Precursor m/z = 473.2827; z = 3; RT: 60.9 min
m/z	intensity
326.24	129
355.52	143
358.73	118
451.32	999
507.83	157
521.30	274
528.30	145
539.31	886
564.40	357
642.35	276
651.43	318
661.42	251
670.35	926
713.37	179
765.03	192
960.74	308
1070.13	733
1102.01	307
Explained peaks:
y1: 451.32
b2-18: 521.30
b2: 539.31
y2: 564.40
a3: 642.35
y3: 651.43
b3: 670.35
Candidate peptides:
1. (tmtpro)-FSMPSLK(tmtpro) | 0.98
Modified residues: a TMTpro tag on the N-terminus and a TMTpro tag on K7; Cleavages seen: 5 of 6; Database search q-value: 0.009; Measured neutral mass: 1416.826 Da; Order taken from the database: F1-S2

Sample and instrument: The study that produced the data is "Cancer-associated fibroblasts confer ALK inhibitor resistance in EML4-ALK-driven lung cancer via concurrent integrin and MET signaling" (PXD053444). Material from Homo sapiens was analysed. The sample: run type: fraction series; extract: whole proteome (no phospho-enrichment); tmt channels: vehicle (DMSO) or ALK inhibitor (AL1), monoculture or coculture with fibroblasts, 4 replicates each; fraction: 05. Enzymatic digestion was performed using trypsin. Recorded on Q Exactive.